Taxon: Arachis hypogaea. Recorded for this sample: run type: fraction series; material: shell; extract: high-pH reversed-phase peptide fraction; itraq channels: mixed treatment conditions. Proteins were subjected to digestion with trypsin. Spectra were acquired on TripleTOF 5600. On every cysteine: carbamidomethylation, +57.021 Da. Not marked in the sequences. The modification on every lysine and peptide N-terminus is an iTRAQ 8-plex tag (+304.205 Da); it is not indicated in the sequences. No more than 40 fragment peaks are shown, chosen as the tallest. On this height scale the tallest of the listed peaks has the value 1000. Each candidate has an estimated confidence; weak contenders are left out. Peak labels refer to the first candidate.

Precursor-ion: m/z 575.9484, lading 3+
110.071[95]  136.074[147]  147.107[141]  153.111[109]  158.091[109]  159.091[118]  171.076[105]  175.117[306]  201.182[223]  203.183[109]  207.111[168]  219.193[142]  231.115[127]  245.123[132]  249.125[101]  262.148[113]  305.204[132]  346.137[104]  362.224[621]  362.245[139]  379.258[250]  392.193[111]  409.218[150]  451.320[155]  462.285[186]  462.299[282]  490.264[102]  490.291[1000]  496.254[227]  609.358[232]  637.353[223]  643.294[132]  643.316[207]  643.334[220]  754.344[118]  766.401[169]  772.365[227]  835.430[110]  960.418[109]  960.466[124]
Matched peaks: y1+ +R (175.117); y2+ +S (262.148); y3+ +F (409.218); y4+ +S (496.254); y5+ +F (643.316); y6+ +E (772.365); b2+ +GQ (490.291); b3+ +F (637.353); b4+ +E (766.401); y1-NH3+ (158.091); y2-NH3+ (245.123); y3-NH3+ (392.193); y6-H2O+ (754.344); b5-H2O+ (835.430); a2+ (462.299); a3+ (609.358)
Match: GQFESTEFSFSR (99%)
Chemical formula: C70[13C]7H112N19[15N]O25 | Calculated monoisotopic mass: 1724.8313 Da | Precursor mass error: -4.6 ppm | Bond coverage: 9 of 11 | Neutral mass: 1724.823 Da | Residues the ladder does not order: G1-Q2, S5-T6